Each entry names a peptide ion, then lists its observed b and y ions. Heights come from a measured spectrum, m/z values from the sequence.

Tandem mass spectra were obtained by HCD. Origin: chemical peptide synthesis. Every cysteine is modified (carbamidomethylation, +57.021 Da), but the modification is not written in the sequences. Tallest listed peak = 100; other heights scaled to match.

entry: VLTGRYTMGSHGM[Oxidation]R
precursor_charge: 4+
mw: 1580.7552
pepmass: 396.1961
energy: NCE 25
moz: [175.119, 213.160, 258.621, 302.137, 322.154, 330.648, 379.176, 396.224, 423.526, 446.692, 457.208, 494.903, 516.235, 634.785, 660.288, 685.309, 791.329]
h: [3, 7, 7, 3, 1, 2, 7, 5, 4, 1, 100, 48, 4, 4, 4, 7, 1]
ann: ["y1", "b2", "y4^2", "y5^2", "y2", "y6^2", "y3", "b7^2", "y11^3", "y8^2", "y12^3", "y13^3", "y4", "y11^2", "y6", "y12^2", "y7"]

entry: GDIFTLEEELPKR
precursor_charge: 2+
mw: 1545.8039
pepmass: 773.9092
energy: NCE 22
moz: [175.119, 286.140, 400.267, 433.208, 507.285, 513.351, 534.256, 557.809, 631.343, 642.393, 647.340, 687.885, 771.436, 776.383, 900.479, 905.425, 1013.563, 1034.468, 1114.610, 1147.552, 1261.679]
h: [23, 38, 91, 16, 4, 43, 35, 25, 63, 33, 26, 76, 54, 18, 100, 18, 56, 30, 50, 34, 21]
ann: ["y1", "b3", "y3", "b4", "y8^2", "y4", "b5", "y9^2", "y10^2", "y5", "b6", "y11^2", "y6", "b7", "y7", "b8", "y8", "b9", "y9", "b10", "y10"]

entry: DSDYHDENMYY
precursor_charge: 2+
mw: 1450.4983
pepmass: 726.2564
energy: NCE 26
moz: [182.081, 203.066, 318.093, 345.145, 476.185, 488.668, 554.188, 590.228, 618.215, 635.719, 733.242, 862.285, 976.328, 1107.368, 1270.432]
h: [30, 1, 1, 31, 1, 6, 9, 1, 5, 1, 5, 7, 49, 100, 19]
ann: ["y1", "b2", "b3", "y2", "y3", "b8^2", "b9^2", "y4", "b5", "b10^2", "b6", "b7", "b8", "b9", "b10"]

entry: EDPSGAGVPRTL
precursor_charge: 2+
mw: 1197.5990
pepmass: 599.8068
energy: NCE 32
moz: [132.102, 233.150, 245.077, 342.130, 357.219, 389.251, 429.162, 429.246, 477.772, 486.183, 486.303, 535.285, 557.220, 585.372, 614.242, 642.393, 713.310, 713.430, 770.452, 857.484, 954.537, 1069.564]
h: [1, 1, 10, 1, 1, 2, 1, 1, 100, 3, 84, 2, 7, 10, 3, 76, 4, 22, 64, 56, 24, 1]
ann: ["y1", "y2", "b2", "b3", "y7^2", "y3", "b4", "y9^2", "y10^2", "b5", "y4", "y11^2", "b6", "y5", "b7", "y6", "b8", "y7", "y8", "y9", "y10", "y11"]

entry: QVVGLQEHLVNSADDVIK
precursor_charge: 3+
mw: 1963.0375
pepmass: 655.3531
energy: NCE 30
moz: [147.113, 228.134, 260.197, 327.203, 359.265, 474.292, 605.825, 609.336, 660.356, 670.346, 734.376, 747.388, 790.918, 803.397, 819.428, 861.431, 868.963, 960.500, 1073.584, 1210.643]
h: [31, 30, 23, 7, 11, 13, 11, 5, 13, 11, 26, 13, 17, 7, 96, 39, 100, 35, 14, 9]
ann: ["y1", "b2", "y2", "b3", "y3", "y4", "y11^2", "b11^2", "y6", "y12^2", "y13^2", "y7", "y14^2", "b15^2", "y15^2", "y8", "y16^2", "y9", "y10", "y11"]

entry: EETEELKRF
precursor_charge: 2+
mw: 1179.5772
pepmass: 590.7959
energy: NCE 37
moz: [166.086, 259.092, 282.187, 322.187, 346.708, 360.140, 411.229, 450.282, 461.753, 508.256, 526.275, 563.366, 692.409, 821.452, 922.499, 1015.505, 1051.542]
h: [7, 37, 3, 34, 2, 19, 8, 44, 26, 19, 6, 70, 89, 69, 100, 2, 9]
ann: ["y1", "b2", "y4^2", "y2", "y5^2", "b3", "y6^2", "y3", "y7^2", "b8^2", "y8^2", "y4", "y5", "y6", "y7", "b8", "y8"]

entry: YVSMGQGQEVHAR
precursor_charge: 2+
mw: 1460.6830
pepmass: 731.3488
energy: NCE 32
moz: [175.119, 246.156, 263.139, 350.171, 383.215, 398.707, 462.736, 482.283, 491.247, 556.767, 600.283, 611.326, 649.817, 739.385, 796.406, 924.465, 980.414, 981.486, 1112.527, 1199.559, 1216.542, 1298.627]
h: [11, 18, 37, 34, 31, 3, 4, 20, 19, 12, 32, 18, 6, 11, 66, 18, 2, 76, 25, 100, 2, 2]
ann: ["y1", "y2", "b2", "b3", "y3", "y7^2", "y8^2", "y4", "y9^2", "y10^2", "y11^2", "y5", "y12^2", "y6", "y7", "y8", "b9", "y9", "y10", "y11", "b11", "y12"]

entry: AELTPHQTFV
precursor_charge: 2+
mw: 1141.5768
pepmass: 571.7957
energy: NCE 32
moz: [118.086, 201.087, 265.155, 314.171, 316.164, 366.202, 415.214, 415.219, 471.756, 494.261, 512.271, 631.320, 649.330, 728.373, 777.389, 829.420, 878.437, 942.504, 1025.505, 1071.547]
h: [16, 100, 16, 14, 1, 1, 10, 10, 1, 8, 1, 31, 3, 52, 4, 15, 11, 13, 4, 1]
ann: ["y1", "b2", "y2", "b3", "y5^2", "y3", "y7^2", "b4", "y8^2", "y4", "b5", "y5", "b6", "y6", "b7", "y7", "b8", "y8", "b9", "y9"]

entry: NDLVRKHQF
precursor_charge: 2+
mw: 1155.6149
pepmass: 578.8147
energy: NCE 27
moz: [230.077, 294.145, 343.161, 431.204, 464.280, 496.275, 715.400, 726.426, 814.468, 863.485]
h: [21, 36, 20, 43, 57, 100, 23, 73, 22, 64]
ann: ["b2", "y2", "b3", "y3", "y7^2", "b8^2", "y5", "b6", "y6", "b7"]

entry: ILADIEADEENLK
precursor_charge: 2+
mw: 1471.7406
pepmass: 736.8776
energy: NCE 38
moz: [147.113, 227.175, 260.197, 298.213, 374.240, 413.239, 503.282, 526.324, 632.325, 655.366, 747.352, 818.389, 947.432, 1060.516, 1175.543, 1213.558, 1246.580, 1359.664]
h: [13, 100, 14, 10, 35, 26, 20, 1, 25, 1, 17, 28, 26, 11, 11, 1, 19, 3]
ann: ["y1", "b2", "y2", "b3", "y3", "b4", "y4", "b5", "y5", "b6", "y6", "y7", "y8", "y9", "y10", "b11", "y11", "y12"]

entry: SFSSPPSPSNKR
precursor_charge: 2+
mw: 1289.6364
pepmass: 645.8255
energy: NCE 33
moz: [175.119, 235.108, 303.214, 322.140, 344.690, 393.217, 409.172, 441.743, 485.259, 506.225, 528.775, 601.342, 688.374, 785.426, 882.479, 969.511, 1056.543]
h: [5, 21, 1, 6, 2, 12, 1, 100, 7, 1, 4, 12, 7, 43, 64, 8, 16]
ann: ["y1", "b2", "y2", "b3", "y6^2", "y7^2", "b4", "y8^2", "y9^2", "b5", "y10^2", "y5", "y6", "y7", "y8", "y9", "y10"]